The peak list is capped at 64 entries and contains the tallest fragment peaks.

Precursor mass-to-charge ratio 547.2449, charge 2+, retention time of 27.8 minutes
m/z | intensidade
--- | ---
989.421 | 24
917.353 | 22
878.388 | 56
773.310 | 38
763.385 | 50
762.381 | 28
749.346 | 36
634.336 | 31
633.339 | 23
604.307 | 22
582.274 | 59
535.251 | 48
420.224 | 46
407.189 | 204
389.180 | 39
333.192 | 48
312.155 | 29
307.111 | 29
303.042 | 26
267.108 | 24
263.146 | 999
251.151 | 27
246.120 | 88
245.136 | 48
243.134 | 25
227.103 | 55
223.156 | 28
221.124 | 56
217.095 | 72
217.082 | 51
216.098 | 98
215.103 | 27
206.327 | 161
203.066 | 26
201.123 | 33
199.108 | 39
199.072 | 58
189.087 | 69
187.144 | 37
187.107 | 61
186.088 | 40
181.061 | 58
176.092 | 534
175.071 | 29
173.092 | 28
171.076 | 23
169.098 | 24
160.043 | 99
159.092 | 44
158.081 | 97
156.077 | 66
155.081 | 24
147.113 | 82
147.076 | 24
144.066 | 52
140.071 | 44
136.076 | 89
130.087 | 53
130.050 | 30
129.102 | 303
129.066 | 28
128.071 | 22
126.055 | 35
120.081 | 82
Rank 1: SQEDVDSWK
Match confidence: 90%
Chemical formula: C46H68N12O19
Neutral mass: 1092.475 Da
Order taken from the database: S1-Q2, D4-V5
Assigned peaks: y(1)-H2O at 129.102, y(1)-NH3 at 130.087, y(1) at 147.113, imm(W) at 159.092, b(2)-NH3 at 199.072, b(2) at 216.098, y(2) at 333.192, y(3) at 420.224, y(4) at 535.251, y(6) at 749.346, y(7) at 878.388, y(8)-NH3 at 989.421

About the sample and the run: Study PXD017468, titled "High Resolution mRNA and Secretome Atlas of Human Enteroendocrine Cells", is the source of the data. Source organism: Homo sapiens. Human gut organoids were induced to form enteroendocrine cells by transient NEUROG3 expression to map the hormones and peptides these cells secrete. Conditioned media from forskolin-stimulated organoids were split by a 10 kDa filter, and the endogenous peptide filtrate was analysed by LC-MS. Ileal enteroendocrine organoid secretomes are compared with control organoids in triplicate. Conditions of this sample: material: organoid conditioned medium; treatment: forskolin; dose: 10 µM; time: 24 h secretion after 5 days differentiation; extract: 10 kDa filtrate, endogenous peptides. Digestion: trypsin. How were the spectra acquired? On Q Exactive HF, using HCD.